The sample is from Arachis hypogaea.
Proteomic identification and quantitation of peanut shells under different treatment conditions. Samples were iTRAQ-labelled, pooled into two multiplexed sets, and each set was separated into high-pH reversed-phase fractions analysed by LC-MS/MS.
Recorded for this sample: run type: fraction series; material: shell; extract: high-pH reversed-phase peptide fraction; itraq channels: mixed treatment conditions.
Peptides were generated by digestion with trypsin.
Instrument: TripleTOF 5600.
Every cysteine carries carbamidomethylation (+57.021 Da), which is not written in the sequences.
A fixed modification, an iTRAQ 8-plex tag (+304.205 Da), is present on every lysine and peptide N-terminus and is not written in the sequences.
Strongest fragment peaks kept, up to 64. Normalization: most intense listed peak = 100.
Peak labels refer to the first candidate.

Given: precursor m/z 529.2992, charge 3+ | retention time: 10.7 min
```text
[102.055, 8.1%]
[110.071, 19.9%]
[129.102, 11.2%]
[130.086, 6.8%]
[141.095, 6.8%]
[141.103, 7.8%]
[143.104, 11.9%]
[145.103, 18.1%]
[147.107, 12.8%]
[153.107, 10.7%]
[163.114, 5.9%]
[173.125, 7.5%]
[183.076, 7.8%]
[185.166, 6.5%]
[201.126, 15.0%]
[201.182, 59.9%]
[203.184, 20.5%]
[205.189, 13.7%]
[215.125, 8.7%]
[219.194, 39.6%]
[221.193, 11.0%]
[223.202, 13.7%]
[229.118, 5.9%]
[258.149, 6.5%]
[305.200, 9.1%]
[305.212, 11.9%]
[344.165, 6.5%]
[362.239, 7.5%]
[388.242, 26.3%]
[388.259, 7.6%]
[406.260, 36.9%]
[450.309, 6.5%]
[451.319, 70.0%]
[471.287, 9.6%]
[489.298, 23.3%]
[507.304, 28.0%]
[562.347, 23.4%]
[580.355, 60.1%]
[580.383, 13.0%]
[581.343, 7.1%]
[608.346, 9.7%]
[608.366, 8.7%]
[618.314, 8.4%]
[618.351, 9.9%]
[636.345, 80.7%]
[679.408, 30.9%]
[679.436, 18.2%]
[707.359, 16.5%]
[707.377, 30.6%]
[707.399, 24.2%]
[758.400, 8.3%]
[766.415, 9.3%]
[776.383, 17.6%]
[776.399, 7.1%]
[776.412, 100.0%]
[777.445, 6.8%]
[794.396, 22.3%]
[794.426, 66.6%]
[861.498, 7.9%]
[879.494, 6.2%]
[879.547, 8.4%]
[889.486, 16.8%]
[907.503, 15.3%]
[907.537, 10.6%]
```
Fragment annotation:
- immonium E, 102.055
- internal VE, 229.118
- whole tag, 305.212
- y4-NH3^2+, 388.242
- b1, 406.260
- y1, 451.319
- b2-H2O, 489.298
- b2, 507.304
- y2-H2O, 562.347
- y2, 580.355
- a3, 608.346
- b3-H2O, 618.351
- b3, 636.345
- y3, 679.436
- b4, 707.399
- b5-H2O, 776.412
- b5, 794.426
- y5, 879.547
- b6-H2O, 889.486
- b6, 907.503
Plausible peptides: {"TTEASLVEK": 0.99}
PTMs: only the fixed ones
Elemental formula: C55[13C]14H120N16[15N]2O23
Calculated mass: 1584.9184 Da
Mass error: -26.9 ppm
Backbone bonds with an ion: 8 of 8
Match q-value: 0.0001
Residues whose order the peaks leave open: none